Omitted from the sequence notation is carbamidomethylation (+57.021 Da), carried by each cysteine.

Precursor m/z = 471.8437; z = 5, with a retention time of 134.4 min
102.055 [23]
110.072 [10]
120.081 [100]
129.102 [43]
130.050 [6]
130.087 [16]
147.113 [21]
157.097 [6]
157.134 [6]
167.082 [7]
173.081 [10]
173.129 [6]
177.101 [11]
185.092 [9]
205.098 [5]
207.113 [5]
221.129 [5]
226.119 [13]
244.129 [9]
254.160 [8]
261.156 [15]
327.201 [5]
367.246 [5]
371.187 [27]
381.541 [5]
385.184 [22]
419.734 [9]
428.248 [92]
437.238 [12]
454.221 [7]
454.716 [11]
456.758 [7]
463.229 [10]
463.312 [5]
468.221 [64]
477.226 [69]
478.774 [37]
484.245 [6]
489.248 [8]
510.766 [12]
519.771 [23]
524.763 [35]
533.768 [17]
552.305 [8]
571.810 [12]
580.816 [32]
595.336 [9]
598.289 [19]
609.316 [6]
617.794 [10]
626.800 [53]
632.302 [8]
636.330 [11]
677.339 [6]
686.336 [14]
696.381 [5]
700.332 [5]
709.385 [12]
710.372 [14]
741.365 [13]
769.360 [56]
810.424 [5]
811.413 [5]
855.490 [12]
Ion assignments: 147.11 [y1 +K]; 261.16 [y2 +N]; 489.25 [y4 +PM]; 855.49 [y7 +PRL]; 428.25 [y7 2+]; 478.77 [y8 2+ +T]; 552.31 [y9 2+ +F]; 580.82 [y10 2+ +G]; 632.30 [b5]; 769.36 [b6 +H]; 385.18 [b6 2+]; 477.23 [b8 2+ +PS]; 533.77 [b9 2+ +I]; 598.29 [b10 2+ +E]; 626.80 [b11 2+ +G]; 700.33 [b12 2+ +F]; 129.10 [y1-H2O]; 130.09 [y1-NH3]; 244.13 [y2-NH3]; 419.73 [y7-NH3 2+]; 571.81 [y10-H2O 2+]; 636.33 [y11-H2O 2+]; 468.22 [b8-H2O 2+]; 524.76 [b9-H2O 2+]; 617.79 [b11-H2O 2+]; 157.13 [a2]; 741.37 [a6]; 157.10 [int(PS-CO)]; 167.08 [int(PS-H2O)]; 177.10 [int(GF-CO)]; 185.09 [int(PS)]; 205.10 [int(GF)]; 254.16 [int(PR)]; 367.25 [int(PRL)]; 595.34 [int(PRLPM)]; 709.39 [int(PRLPMN)]; 102.06 [immonium E]; 110.07 [immonium H]; 120.08 [immonium F]
Peptide: ALRMCHPSIEGFTPRLPMNK
Conf.: near certain
Modifications: only the fixed ones | Monoisotopic mass: 2354.1810 Da | Precursor mass error: +0.5 ppm | Intensity explained: 80% | Bonds covered: 11 of 19 | Order taken from the database: A1-C5, P7-S8, P14-L16, P17-M18

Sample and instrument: Organism(s): Homo sapiens. Sample conditions: method: Q Exactive, LC-MS/MS. Digest: trypsin. Ion dissociation was performed by HCD.